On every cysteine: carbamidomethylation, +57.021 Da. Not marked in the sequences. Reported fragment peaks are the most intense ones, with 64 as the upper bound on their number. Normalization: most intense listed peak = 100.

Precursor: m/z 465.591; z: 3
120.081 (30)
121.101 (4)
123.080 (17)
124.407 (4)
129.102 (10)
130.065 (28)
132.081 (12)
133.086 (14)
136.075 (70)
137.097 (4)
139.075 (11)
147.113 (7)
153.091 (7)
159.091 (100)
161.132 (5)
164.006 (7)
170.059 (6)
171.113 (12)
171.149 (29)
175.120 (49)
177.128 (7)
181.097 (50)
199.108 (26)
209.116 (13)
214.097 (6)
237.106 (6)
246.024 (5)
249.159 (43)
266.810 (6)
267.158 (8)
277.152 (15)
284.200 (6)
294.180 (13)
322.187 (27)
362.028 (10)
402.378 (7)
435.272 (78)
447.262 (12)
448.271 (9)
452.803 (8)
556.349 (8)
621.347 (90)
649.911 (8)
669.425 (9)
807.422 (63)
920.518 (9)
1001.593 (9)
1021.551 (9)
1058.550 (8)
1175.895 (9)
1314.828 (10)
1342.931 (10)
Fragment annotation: 175.120 (y1 +R) | 322.187 (y2 +F) | 435.272 (y3 +L) | 621.347 (y4 +W) | 807.422 (y5 +W) | 920.518 (y6 +I) | 1021.551 (y7 +T) | 277.152 (b2 +IY) | 249.159 (a2) | 171.113 (int PT-CO) | 181.097 (int PT-H2O) | 199.108 (int PT) | 120.081 (imm F) | 136.075 (imm Y) | 159.091 (imm W)
Leading candidate: IYPTIWWLFR (prob. 0.99)
Mods: none
Calculated monoisotopic mass: 1393.7547 Da
Share of listed intensity explained: 66%
Backbone bonds with an ion: 8 of 9
From protein: Glucose-6-phosphate 1-dehydrogenase (G6PD, P11413)
Location: 48-57
Observed mass: 1393.751 Da
Residues the ladder does not order: I1-Y2

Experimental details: Sample source (organism): Homo sapiens. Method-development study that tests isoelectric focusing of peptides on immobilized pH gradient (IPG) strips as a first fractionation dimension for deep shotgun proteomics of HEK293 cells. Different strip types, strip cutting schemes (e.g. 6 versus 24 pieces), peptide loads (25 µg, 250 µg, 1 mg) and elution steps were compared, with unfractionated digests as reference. Sample conditions: run type: fraction series; strain: HEK293; material: cells; dose: 1 mg peptide; fraction: 06. Enzyme: trypsin. Fragmentation used: HCD.